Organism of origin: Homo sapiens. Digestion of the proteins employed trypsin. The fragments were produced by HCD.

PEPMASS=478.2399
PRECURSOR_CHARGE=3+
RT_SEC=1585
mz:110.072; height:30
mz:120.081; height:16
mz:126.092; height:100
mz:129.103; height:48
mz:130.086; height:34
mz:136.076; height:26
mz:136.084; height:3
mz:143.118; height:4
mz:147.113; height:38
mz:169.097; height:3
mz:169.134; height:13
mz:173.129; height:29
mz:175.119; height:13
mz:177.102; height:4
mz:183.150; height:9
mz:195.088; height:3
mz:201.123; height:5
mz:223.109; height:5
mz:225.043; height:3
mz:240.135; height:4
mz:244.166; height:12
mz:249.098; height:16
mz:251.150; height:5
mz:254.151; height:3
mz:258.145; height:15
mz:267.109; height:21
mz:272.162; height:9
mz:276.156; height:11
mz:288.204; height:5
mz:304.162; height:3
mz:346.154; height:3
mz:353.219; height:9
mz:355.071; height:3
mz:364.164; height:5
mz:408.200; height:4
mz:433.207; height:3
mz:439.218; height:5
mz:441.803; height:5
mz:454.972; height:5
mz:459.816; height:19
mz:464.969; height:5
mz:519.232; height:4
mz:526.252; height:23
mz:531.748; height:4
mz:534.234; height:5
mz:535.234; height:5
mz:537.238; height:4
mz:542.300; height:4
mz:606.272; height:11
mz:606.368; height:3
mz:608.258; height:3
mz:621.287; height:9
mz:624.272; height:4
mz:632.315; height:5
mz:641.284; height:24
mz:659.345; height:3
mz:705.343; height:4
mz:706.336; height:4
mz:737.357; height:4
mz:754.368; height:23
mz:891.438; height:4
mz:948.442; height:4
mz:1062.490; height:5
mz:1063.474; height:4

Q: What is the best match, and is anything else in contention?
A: [Acetyl]-KTVNGHLDSYEK [confident, 98%]

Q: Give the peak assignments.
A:
147.113 y1
276.156 y2
439.218 y3
526.252 y4
641.284 y5
754.368 y6
891.438 y7
948.442 y8
1062.490 y9
531.748 y9 2+
272.162 b2
542.300 b5
129.103 y1-H2O
130.086 y1-NH3
258.145 y2-H2O
254.151 b2-H2O
353.219 b3-H2O
143.118 a1
244.166 a2
408.200 internal-VNGH
110.072 immonium H
136.076 immonium Y

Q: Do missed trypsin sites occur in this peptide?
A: 1 missed, following K1.

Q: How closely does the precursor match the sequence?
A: The mass error is -1.1 ppm, as the calculated m/z is 478.2404.

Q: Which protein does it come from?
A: Suppressor of cytokine signaling 3 (SOCS3, O14543), residues 195 to 206.